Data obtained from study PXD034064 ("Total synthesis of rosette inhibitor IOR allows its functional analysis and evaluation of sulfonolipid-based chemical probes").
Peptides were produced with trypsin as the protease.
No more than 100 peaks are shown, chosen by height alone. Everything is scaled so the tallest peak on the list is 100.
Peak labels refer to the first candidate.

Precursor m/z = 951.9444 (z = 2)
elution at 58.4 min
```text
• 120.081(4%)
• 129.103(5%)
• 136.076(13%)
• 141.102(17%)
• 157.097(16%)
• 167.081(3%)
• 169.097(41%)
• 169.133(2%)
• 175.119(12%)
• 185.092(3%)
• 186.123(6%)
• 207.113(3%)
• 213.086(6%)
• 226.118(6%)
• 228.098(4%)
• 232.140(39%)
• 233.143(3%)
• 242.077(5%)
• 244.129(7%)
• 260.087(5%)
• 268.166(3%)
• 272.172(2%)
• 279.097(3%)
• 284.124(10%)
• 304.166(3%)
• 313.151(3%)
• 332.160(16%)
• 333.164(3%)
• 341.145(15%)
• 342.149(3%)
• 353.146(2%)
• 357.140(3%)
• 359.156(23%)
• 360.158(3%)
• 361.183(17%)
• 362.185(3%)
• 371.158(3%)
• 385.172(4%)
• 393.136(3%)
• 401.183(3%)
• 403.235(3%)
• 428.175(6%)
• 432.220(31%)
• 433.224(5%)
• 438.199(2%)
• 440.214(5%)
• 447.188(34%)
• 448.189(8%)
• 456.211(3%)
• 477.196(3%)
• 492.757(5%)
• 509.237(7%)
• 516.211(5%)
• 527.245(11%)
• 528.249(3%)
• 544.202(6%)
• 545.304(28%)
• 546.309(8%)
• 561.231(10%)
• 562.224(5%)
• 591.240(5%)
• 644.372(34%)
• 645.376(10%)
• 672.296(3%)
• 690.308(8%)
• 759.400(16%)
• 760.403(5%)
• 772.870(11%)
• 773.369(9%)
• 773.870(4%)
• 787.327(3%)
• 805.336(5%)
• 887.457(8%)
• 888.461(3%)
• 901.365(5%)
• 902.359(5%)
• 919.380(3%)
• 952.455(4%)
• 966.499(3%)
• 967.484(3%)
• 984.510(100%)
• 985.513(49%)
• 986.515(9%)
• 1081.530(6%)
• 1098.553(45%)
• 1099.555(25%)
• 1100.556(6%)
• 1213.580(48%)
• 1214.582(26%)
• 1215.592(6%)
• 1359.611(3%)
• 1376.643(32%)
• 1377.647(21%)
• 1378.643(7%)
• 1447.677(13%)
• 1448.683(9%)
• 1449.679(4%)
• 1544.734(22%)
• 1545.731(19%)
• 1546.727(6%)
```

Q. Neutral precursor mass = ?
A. By the relation M = (m/z − 1.00728) × 2, M is 1901.874 Da.

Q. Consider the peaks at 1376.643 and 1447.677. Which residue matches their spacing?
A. Observed 71.034, residue mass 71.037, matched to alanine (A).

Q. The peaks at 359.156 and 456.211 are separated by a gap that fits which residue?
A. Difference 97.055, in line with proline (P) (residue mass 97.053).

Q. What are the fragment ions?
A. 129.10 is a2, 136.08 is imm. Y, 141.10 is PA-CO internal, 157.10 is b2, 169.10 is PA internal, 175.12 is y1, 185.09 is DP-CO internal, 213.09 is DP internal, 226.12 is b3-H2O, 232.14 is y2, 233.14 is y2 iso1, 242.08 is GSD-H2O internal, 244.13 is b3, 260.09 is GSD internal, 279.10 is YD internal, 284.12 is DPA internal, 332.16 is PAY internal, 333.16 is PAY internal iso1, 341.15 is b4-H2O, 342.15 is b4-H2O iso1, 357.14 is GSDP internal, 359.16 is b4, 360.16 is b4 iso1, 361.18 is y3, 362.19 is y3 iso1, 371.16 is SDPA internal, 432.22 is y4, 433.22 is y4 iso1, 438.20 is b5-H2O, 440.21 is PQDV internal, 447.19 is DPAY internal, 448.19 is DPAY internal iso1, 456.21 is b5, 492.76 is y9 2+, 509.24 is b6-H2O, 527.25 is b6, 528.25 is b6 iso1, 545.30 is y5, 546.31 is y5 iso1, 561.23 is PAYDN internal, 644.37 is y6, 645.38 is y6 iso1, 672.30 is b7-H2O, 690.31 is b7, 759.40 is y7, 760.40 is y7 iso1, 772.87 is y14 2+, 773.37 is y14 2+ iso1, 773.87 is y14 2+ iso2, 787.33 is b8-H2O, 805.34 is b8, 887.46 is y8, 888.46 is y8 iso1, 901.37 is b9-H2O, 919.38 is b9, 966.50 is y9-H2O, 967.48 is y9-NH3, 984.51 is y9, 985.51 is y9 iso1, 986.52 is y9 iso2, 1081.53 is y10-NH3, 1098.55 is y10, 1099.56 is y10 iso1, 1100.56 is y10 iso2, 1213.58 is y11, 1214.58 is y11 iso1, 1215.59 is y11 iso2, 1359.61 is y12-NH3, 1376.64 is y12, 1377.65 is y12 iso1, 1378.64 is y12 iso2, 1447.68 is y13, 1448.68 is y13 iso1, 1449.68 is y13 iso2, 1544.73 is y14, 1545.73 is y14 iso1, 1546.73 is y14 iso2

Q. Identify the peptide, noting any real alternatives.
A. VGSDPAYDNPQDVLAEGR
Probability correct: 0.99
Could also be: none

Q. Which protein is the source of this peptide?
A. SHC-transforming protein 1 (PTSG_05060, F2U9E5, Salpingoeca rosetta), residues 306 to 323.

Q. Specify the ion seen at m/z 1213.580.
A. You are looking at y11 at m/z 1213.580, which corresponds to the last 11 residues (DNPQDVLAEGR), charge 1+.

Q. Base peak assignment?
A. m/z 984.510 is assigned as y9, that is, the last 9 residues (PQDVLAEGR), charge 1+.

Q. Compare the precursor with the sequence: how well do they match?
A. The theoretical value, m/z 951.9450, yields a relative error of -0.7 ppm.